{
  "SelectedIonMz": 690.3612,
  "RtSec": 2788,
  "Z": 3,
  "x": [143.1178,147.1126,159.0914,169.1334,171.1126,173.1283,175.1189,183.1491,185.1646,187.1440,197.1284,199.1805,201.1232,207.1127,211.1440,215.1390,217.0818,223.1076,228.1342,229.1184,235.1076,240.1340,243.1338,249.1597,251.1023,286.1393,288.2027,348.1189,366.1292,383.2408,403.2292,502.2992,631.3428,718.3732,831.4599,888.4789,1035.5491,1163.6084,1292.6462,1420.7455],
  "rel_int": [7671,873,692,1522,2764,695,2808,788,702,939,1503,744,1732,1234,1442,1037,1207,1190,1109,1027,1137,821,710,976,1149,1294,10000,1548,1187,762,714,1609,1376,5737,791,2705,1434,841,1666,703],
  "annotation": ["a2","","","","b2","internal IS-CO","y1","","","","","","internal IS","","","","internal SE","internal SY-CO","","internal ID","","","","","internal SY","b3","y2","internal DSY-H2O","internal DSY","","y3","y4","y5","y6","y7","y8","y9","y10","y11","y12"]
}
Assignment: GIDSYIKEQFGISEVDIR
Certainty: very high
Mass error: +6.8 ppm
Bonds covered: 14 of 17
From protein: Mini-ribonuclease 3 (mrnC, C7GEZ3)
Location: 6-23
Protein's organism: Roseburia intestinalis
Observed mass: 2068.062 Da

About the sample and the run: The sample material stems from Roseburia intestinalis L1-82. Sample conditions: strain: L1-82; genome: PRJNA30005; medium: YCFA with 0.5% glucose; time: mid-exponential phase. The digest was prepared with trypsin. MS/MS on Q Exactive, fragmentation by HCD.